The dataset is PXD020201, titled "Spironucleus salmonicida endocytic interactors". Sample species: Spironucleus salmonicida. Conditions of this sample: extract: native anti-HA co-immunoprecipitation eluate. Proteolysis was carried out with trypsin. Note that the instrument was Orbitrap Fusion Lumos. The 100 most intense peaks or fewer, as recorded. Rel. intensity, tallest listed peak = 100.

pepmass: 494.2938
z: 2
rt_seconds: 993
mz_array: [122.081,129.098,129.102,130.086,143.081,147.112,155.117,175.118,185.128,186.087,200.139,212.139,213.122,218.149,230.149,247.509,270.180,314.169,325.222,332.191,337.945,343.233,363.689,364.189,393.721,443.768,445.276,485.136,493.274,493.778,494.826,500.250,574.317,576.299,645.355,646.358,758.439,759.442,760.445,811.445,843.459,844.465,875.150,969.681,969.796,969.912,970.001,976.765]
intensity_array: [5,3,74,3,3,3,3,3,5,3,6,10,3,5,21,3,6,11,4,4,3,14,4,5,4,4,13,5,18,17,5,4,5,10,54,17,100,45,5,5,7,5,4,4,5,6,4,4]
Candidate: TKLAELNAK, probability 99%
Calculated monoisotopic mass: 986.5760 Da; Error: -3.0 ppm; Share of listed intensity explained: 74%; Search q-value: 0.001; Taxon: Spironucleus salmonicida; Precursor neutral mass: 986.573 Da; Order not fixed by the main ion series: none
Fragment ions: {"129.102": "y1-18", "130.086": "y1-17", "147.112": "y1", "185.128": "int(LA)", "186.087": "int(NA)", "200.139": "y2-18", "212.139": "b2-18", "213.122": "b2-17", "218.149": "y2", "230.149": "b2", "314.169": "int(LAE)", "325.222": "b3-18", "332.191": "y3", "343.233": "b3", "443.768": "y8^2", "445.276": "y4", "574.317": "y5", "645.355": "y6", "646.358": "y6+i", "758.439": "y7", "759.442": "y7+i", "760.445": "y7+2i"}